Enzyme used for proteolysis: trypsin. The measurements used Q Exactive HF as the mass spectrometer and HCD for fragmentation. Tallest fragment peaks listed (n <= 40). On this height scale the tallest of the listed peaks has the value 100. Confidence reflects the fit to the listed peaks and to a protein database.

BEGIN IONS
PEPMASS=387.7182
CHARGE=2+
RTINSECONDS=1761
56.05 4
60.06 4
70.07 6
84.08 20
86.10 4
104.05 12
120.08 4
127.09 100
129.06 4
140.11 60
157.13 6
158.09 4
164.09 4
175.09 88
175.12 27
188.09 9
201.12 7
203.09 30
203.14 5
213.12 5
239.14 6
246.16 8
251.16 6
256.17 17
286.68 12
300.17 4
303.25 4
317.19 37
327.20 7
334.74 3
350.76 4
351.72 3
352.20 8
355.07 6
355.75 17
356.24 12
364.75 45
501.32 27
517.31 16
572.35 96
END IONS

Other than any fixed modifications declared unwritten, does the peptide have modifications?
Yes, modified as follows: propionylation on K4.

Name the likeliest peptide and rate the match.
AMAK(prop)AAR
Posterior probability: 90%

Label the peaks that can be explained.
Imm-M 104.05 | y1-NH3+ 158.09 | a2+ 175.09 | y1+ 175.12 | b2+ 203.09 | y2+ 246.16 | y4++ 251.16 | int AK(prop) 256.17 | y5++ 286.68 | y3-NH3+ 300.17 | y3+ 317.19 | int AK(prop)A 327.20 | y6++ 352.20 | y4+ 501.32 | y5+ 572.35

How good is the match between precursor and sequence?
m/z (calc) = 387.7182; error = +0.1 ppm.